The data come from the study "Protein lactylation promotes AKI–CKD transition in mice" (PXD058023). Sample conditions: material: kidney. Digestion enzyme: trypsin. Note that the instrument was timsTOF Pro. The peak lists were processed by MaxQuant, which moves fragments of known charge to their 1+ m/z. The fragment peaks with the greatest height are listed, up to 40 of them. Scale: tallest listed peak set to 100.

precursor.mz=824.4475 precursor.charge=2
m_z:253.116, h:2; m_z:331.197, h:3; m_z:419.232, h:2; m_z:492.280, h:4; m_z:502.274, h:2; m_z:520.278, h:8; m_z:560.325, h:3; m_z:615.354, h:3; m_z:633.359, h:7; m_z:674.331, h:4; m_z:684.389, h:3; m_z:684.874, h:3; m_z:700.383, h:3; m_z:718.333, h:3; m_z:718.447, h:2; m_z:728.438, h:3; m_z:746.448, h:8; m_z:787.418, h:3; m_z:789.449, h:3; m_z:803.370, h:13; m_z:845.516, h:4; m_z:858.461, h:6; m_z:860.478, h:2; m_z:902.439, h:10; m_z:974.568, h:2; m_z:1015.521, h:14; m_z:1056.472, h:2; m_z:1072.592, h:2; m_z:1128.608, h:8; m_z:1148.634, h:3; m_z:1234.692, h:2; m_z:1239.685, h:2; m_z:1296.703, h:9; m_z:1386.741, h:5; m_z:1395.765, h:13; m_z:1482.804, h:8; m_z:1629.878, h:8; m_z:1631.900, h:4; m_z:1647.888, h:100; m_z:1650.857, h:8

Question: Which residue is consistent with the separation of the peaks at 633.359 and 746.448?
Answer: Difference 113.089, in line with leucine or isoleucine (L/I) (residue mass 113.084).

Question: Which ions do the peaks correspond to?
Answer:
* 253.116 = y2
* 674.331 = y6
* 803.370 = y7
* 902.439 = y8
* 1015.521 = y9
* 1128.608 = y10
* 700.383 = y12++
* 520.278 = b4
* 633.359 = b5
* 746.448 = b6
* 845.516 = b7
* 974.568 = b8
* 1239.685 = b10
* 1296.703 = b11
* 1395.765 = b12
* 1482.804 = b13
* 502.274 = b4-H2O
* 615.354 = b5-H2O
* 728.438 = b6-H2O
* 492.280 = a4
* 718.447 = a6
* 1647.888 = parent
* 419.232 = internal-FGK(+86.04)

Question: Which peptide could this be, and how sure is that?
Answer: TFGK(+86.04)LLVEHQGVSF (0.90)

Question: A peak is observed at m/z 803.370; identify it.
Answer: The ion y7 gives the peak at m/z 803.370; it corresponds to the last 7 residues (EHQGVSF), charge 1+.

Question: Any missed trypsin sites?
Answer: There are none.

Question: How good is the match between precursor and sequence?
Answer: Theoretical m/z 824.4407; mass error +8.3 ppm.